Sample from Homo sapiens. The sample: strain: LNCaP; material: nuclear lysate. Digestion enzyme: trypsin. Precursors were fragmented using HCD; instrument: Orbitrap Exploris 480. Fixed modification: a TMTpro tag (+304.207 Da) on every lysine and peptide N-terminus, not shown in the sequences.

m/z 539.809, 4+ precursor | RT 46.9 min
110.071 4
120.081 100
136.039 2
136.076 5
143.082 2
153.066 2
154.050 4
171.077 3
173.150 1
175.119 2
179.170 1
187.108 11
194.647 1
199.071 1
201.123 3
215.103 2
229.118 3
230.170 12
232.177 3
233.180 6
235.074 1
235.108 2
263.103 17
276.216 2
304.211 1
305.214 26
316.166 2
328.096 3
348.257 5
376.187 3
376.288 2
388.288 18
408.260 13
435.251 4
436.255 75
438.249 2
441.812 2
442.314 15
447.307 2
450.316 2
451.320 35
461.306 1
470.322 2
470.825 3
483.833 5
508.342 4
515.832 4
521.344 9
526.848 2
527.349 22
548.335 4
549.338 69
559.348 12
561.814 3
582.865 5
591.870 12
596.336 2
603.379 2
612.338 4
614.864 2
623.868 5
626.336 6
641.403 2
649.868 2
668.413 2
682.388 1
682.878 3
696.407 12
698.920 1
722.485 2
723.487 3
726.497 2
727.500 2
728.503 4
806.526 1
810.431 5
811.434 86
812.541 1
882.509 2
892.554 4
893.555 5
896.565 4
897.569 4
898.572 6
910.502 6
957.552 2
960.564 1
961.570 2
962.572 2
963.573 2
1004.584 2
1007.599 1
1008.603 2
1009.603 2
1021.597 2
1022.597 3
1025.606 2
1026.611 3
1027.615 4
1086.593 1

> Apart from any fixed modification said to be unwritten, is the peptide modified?
Yes, this peptide has oxidation on M8.

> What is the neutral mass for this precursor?
Applying (m/z − 1.00728) × 4 yields 2155.207 Da.

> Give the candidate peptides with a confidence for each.
1. MIFDVESM(+15.99)KK (99%)

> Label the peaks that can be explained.
120.081 (imm. F), 187.108 (internal-DV-CO), 201.123 (internal-VE-CO), 215.103 (internal-DV), 229.118 (internal-VE), 235.074 (internal-SM(+15.99)), 235.108 (internal-FD-CO), 263.103 (internal-FD), 305.214 (tag ion), 376.187 (internal-IFD), 408.260 (a1+), 436.255 (b1+), 442.314 (y2++), 451.320 (y1+), 483.833 (y3-CH4SO++), 515.832 (y3++), 521.344 (a2+), 527.349 (y4-CH4SO++), 549.338 (b2+), 559.348 (y4++), 591.870 (y5-CH4SO++), 614.864 (y5-H2O++), 623.868 (y5++), 668.413 (a3+), 696.407 (b3+), 811.434 (b4+), 882.509 (a5+), 910.502 (b5+)